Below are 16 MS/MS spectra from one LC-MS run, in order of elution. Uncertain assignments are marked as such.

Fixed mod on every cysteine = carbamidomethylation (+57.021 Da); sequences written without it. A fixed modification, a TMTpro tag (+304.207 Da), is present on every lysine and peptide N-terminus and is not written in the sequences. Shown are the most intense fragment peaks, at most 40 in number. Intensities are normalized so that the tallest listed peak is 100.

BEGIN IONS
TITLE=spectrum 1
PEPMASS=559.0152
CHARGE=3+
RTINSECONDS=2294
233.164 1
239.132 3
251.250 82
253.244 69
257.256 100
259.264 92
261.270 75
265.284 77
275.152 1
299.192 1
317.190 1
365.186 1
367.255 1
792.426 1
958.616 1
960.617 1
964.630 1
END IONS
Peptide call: QNTGSKK, low, 45%
Ion assignments: 792.426 = b5

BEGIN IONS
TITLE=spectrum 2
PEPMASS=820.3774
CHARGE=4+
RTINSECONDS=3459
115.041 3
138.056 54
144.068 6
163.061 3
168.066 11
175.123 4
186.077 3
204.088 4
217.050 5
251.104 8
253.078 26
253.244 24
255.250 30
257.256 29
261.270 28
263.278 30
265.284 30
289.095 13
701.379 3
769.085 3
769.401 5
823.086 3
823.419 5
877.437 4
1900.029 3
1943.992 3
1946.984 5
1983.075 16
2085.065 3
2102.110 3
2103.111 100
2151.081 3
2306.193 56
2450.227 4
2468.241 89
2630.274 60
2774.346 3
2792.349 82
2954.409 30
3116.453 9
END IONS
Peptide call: unidentified

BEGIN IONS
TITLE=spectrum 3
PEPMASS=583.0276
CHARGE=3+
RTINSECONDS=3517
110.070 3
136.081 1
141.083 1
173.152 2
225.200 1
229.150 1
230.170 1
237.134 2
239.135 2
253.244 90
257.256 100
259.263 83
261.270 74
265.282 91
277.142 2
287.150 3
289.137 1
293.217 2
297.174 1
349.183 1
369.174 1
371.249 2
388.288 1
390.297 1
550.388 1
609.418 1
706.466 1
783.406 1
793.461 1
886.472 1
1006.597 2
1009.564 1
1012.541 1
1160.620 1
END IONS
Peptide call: SKGCGVVK, low, 45%
Ion assignments: 550.388 = y2, 706.466 = y4

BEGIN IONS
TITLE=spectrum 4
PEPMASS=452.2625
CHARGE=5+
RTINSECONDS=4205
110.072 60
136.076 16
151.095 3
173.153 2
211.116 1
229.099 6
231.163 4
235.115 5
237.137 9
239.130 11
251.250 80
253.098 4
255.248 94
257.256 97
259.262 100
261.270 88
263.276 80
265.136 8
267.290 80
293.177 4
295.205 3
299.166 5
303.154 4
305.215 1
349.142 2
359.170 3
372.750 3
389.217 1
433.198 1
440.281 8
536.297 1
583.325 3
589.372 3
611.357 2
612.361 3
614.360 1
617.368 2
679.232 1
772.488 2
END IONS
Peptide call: unassigned

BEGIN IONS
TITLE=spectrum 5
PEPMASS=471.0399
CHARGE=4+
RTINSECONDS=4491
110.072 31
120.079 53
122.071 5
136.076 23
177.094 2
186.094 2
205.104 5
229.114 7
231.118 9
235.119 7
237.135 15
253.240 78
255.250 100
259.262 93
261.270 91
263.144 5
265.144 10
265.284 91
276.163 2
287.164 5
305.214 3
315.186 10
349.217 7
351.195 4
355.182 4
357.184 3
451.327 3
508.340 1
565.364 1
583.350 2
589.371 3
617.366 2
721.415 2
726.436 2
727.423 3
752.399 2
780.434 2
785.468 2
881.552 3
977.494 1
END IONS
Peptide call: not identified

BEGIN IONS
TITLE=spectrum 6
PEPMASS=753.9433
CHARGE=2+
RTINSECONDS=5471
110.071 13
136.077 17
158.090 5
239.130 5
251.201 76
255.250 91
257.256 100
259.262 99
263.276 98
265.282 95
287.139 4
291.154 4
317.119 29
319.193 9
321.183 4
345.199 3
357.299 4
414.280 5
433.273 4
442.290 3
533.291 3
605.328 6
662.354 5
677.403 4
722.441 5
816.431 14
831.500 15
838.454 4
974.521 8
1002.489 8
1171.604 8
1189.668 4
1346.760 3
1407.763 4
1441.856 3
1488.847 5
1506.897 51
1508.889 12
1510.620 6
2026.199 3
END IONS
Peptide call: ASRGDRALTVR at M+1, very low, 25%; else QVGSPPWK, very low, 10%
Ion assignments under the best match: 158.090 = y1-17

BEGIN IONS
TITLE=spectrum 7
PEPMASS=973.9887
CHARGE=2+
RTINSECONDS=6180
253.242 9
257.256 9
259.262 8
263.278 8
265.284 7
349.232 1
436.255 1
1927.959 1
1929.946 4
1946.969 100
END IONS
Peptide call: MSAQNYSLATTWNR, low, 60%
Ion assignments: 1946.969 = prec, 436.255 = b1

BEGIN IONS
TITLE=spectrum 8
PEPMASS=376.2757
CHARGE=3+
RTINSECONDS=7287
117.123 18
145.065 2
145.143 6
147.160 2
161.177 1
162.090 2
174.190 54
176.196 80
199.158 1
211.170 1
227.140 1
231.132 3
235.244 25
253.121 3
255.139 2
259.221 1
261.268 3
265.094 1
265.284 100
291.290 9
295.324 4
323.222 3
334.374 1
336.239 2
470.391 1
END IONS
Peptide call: not identified

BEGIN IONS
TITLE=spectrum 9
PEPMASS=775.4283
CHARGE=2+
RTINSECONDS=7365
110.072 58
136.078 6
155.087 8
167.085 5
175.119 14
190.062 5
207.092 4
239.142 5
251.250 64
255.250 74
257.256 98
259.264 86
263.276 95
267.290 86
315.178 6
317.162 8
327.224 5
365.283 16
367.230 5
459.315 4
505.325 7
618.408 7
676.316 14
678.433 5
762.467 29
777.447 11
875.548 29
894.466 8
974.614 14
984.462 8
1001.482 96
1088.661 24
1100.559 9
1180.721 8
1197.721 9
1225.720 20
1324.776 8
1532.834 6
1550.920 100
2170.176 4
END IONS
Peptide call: no confident match
Part of the spectrum fits: TVISGLVNHVPLDQMQNR (3+, m/z 775.76): 175.119 = y1, 676.316 = y5, 762.467 = b5, 875.548 = b6, 974.614 = b7, 1001.482 = y8, 1088.661 = b8, 1100.559 = y9, 1225.720 = b9

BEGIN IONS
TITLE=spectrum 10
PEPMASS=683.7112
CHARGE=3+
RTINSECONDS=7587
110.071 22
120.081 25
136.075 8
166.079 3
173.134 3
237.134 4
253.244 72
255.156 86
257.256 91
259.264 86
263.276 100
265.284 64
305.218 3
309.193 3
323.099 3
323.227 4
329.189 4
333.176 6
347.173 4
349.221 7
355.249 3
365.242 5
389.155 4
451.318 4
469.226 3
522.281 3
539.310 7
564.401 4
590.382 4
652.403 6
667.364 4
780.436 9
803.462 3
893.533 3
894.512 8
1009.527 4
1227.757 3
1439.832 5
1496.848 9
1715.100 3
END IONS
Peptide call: FSLENNFLLQHNIR, high, 90%
Ion assignments: 120.081 = Imm-F, 110.071 = Imm-H, 780.436 = y6, 539.310 = b2, 652.403 = b3, 667.364 = y5, 1009.527 = b6, 522.281 = y4-17, 893.533 = y7

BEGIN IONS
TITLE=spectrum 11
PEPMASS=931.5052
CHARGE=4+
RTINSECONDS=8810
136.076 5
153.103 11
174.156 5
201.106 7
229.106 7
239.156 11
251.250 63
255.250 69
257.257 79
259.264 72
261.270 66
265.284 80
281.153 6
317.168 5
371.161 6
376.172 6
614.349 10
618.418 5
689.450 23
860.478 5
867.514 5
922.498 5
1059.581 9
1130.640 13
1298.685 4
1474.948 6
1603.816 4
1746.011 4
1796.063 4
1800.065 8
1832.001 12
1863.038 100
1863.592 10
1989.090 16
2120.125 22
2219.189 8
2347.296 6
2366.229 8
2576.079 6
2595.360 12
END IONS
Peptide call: not identified

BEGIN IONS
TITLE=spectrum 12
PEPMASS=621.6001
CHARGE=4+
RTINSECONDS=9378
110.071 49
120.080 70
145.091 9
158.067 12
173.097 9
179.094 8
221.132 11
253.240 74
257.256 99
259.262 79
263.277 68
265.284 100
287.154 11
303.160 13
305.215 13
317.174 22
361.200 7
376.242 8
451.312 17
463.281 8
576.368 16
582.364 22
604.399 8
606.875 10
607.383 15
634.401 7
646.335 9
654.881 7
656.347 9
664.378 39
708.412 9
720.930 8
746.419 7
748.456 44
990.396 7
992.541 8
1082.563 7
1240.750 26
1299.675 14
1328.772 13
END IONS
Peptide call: ASLTAILEHSLFSTEQK, low, 55%
Ion assignments: 120.080 = Imm-F, 110.071 = Imm-H, 748.456 = b5, 664.378 = b10^2, 451.312 = y1, 576.368 = b3, 305.215 = cleaved tag, 708.412 = y3, 720.930 = b11^2, 463.281 = b2

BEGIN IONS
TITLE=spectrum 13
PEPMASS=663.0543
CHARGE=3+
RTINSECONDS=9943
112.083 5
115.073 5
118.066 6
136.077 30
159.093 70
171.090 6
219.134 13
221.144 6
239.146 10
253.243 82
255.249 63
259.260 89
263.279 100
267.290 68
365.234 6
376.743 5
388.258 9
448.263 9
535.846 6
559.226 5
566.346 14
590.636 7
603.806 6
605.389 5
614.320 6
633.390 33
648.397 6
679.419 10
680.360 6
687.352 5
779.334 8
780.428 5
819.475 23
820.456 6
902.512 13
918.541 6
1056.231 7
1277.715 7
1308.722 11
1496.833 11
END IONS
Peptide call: no reliable match

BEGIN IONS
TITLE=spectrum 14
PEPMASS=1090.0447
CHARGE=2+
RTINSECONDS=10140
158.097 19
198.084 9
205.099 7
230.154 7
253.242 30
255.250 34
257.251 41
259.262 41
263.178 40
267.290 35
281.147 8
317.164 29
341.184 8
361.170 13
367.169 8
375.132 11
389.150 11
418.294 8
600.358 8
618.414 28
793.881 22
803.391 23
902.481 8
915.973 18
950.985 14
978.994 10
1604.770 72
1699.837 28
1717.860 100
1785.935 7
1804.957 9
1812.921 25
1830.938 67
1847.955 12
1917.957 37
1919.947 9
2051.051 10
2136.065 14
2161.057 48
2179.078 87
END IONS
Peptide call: no confident match

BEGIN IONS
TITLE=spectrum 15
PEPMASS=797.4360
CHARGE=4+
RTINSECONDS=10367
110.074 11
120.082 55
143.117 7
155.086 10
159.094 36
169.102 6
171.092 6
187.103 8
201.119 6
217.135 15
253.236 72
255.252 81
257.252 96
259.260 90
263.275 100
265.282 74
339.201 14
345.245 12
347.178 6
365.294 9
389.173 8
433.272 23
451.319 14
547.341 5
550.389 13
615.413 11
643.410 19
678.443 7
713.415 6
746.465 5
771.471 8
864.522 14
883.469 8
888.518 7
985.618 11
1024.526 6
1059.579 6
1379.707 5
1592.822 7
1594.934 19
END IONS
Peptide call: no reliable match

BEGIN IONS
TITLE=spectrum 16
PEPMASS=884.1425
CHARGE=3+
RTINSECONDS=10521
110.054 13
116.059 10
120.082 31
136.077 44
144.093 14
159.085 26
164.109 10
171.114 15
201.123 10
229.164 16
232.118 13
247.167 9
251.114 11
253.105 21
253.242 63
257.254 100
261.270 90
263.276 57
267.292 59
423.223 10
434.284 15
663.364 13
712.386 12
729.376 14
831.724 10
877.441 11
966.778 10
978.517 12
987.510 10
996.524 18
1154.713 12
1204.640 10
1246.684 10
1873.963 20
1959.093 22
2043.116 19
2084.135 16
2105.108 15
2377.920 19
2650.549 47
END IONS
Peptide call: unassigned

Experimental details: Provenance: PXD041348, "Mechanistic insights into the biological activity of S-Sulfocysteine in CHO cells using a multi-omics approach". This sample is of Cricetulus griseus origin. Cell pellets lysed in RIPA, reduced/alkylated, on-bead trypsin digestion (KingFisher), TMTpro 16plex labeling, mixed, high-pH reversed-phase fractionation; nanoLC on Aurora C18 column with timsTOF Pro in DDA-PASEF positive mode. Sample conditions: run type: fraction series; strain: CHO-K1 GS; material: cells; extract: tryptic peptides, high pH reversed-phase fraction; fraction: fraction 4. For digestion, trypsin was used. The peptides were measured on timsTOF Pro.